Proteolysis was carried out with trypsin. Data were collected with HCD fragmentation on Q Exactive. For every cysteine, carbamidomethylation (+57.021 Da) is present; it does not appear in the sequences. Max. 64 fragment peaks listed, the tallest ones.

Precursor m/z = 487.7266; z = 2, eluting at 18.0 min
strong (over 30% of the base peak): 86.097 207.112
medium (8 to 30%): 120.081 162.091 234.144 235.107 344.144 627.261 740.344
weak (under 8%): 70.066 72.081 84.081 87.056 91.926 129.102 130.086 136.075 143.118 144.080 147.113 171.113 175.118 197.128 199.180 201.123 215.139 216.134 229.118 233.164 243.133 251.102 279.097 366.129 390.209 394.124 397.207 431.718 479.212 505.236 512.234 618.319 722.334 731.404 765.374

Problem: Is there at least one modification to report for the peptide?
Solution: No modifications to list.

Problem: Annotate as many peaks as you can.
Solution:
y1	147.113
y2	234.144
y3	397.207
y4	512.234
y5	627.261
y6	740.344
b2	235.107
y1-H2O	129.102
y1-NH3	130.086
y2-H2O	216.134
y6-H2O	722.334
a2	207.112
p-NH3²⁺	479.212
LD-CO internal	201.123
LD internal	229.118
YS internal	251.102
DY internal	279.097
LDD internal	344.144
DYS internal	366.129
DDY internal	394.124
K-NH3 immonium	84.081
L/I immonium	86.097
F immonium	120.081
Y immonium	136.075

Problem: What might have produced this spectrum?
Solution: SFLDDYSK (confident, 99%)

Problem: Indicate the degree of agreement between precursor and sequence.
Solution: The m/z calculates to 487.7269, so the error is -0.6 ppm.

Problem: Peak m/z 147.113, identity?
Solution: For m/z 147.113, the assignment is y1: the last residue (K), charge 1+.